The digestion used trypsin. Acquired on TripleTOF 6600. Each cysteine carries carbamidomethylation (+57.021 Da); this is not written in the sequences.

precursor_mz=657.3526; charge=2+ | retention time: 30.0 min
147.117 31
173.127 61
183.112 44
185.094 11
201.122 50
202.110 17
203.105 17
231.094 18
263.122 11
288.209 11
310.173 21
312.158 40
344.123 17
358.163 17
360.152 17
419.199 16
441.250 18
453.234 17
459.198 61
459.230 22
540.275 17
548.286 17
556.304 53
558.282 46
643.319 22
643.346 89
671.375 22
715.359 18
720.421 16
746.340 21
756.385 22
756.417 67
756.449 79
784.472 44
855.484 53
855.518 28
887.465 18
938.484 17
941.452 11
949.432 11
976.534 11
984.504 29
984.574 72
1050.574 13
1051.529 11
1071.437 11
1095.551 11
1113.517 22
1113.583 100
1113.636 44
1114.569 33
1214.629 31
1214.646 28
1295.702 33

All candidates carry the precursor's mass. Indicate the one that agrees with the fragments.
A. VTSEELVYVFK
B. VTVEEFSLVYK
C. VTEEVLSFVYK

VTEEVLSFVYK, choice C.

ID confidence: very strong
Fragment matches:
173.13 a2
183.11 b2-H2O
201.12 b2
231.09 internal TE
310.17 y2
312.16 b3-H2O
459.20 b4
540.28 b5-H2O
548.29 y9-H2O²⁺
556.30 y4
558.28 b5
643.35 y5
756.42 y6
855.48 y7
887.47 b8-H2O
1095.55 y9-H2O
1113.58 y9
1214.63 y10